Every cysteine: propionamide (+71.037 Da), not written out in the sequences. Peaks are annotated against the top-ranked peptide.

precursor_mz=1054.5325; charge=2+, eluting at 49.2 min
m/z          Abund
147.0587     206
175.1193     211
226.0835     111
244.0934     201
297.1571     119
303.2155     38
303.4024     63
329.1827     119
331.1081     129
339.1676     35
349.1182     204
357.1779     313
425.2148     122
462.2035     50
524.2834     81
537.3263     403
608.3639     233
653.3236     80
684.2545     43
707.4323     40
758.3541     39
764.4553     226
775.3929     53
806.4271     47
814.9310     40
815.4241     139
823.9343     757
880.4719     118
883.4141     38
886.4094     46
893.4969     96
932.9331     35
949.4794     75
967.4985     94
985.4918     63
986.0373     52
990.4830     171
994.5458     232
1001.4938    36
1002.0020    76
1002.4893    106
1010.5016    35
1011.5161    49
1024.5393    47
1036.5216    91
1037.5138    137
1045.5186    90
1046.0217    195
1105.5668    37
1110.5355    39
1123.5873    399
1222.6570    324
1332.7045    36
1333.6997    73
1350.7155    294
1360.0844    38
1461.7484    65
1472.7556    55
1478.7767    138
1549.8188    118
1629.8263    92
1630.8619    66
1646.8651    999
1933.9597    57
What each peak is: y1 = 175.1193, internal-PAQ = 297.1571, y2 = 303.2155, b3-H2O = 331.1081, internal-QVE-H2O = 339.1676, b3 = 349.1182, internal-QVE = 357.1779, internal-PAQQ = 425.2148, b4 = 462.2035, internal-PAQQV = 524.2834, y4 = 537.3263, y5 = 608.3639, internal-PAQQVE = 653.3236, y6 = 707.4323, b7 = 758.3541, y7 = 764.4553, y15-H2O++ = 814.9310, y15-NH3++ = 815.4241, y15++ = 823.9343, y16++ = 880.4719, b8 = 886.4094, y8 = 893.4969, y17++ = 967.4985, y9 = 994.5458, y18-H2O++ = 1002.0020, precursor-H2O++ = 1045.5186, precursor-NH3++ = 1046.0217, y10-H2O = 1105.5668, y10 = 1123.5873, y11 = 1222.6570, y12-H2O = 1332.7045, y12-NH3 = 1333.6997, y12 = 1350.7155, y13-NH3 = 1461.7484, y13 = 1478.7767, y14 = 1549.8188, y15-NH3 = 1629.8263, y15 = 1646.8651, b18 = 1933.9597
ID: SSCLPAQQVETEGVAPHKR - firm, 99%
PTMs: only the fixed ones | Molecular formula: C88H146N28O30S | Calculated mass: 2107.0480 Da | Error: +1.1 ppm | Explained intensity: 78% | Cleavages seen: 16 of 18 | Taxon: Homo sapiens | Measured neutral mass: 2107.050 Da | Order taken from the database: P16-H17

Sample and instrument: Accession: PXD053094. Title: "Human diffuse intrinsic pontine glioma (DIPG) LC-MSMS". The sample comes from Homo sapiens. Sample details: material: anti-Flag immunoprecipitate from whole-cell lysate; extract: Flag affinity pull-down, SDS-PAGE gel bands. Peptides were produced with trypsin as the protease. Instrument used: Q Exactive HF. Fragmentation used: HCD.